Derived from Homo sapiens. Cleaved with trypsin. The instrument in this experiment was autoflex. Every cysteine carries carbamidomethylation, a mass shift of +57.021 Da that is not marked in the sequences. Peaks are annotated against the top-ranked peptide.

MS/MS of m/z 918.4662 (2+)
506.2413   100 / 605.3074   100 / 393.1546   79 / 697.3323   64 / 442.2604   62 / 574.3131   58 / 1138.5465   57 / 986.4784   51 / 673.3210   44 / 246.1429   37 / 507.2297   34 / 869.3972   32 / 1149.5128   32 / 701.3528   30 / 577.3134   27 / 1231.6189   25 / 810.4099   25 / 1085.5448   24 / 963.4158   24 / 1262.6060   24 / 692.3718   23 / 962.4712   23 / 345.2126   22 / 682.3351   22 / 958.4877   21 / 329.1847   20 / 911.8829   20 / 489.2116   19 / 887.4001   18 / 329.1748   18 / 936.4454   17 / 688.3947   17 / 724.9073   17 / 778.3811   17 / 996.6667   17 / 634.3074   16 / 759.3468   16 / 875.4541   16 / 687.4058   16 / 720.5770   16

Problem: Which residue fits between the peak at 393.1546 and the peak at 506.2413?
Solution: The step is 113.0867; leucine or isoleucine (L/I) has residue mass 113.0841 and matches it.

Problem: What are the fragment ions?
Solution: y2 +LN (246.1429) | y3 +V (345.2126) | y5 +TQ (574.3131) | y6 +I (687.4058) | y12 (1231.6189) | b3 +NMF (393.1546) | b4 +L (506.2413) | b5 +V (605.3074) | b9 (963.4158) | b11 +SV (1149.5128) | b12 +I (1262.6060) | b4-17 (489.2116) | a5 (577.3134) | int. VITQ (442.2604)

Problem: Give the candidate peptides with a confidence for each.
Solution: NMFLVGEGDSVITQVLN (99%)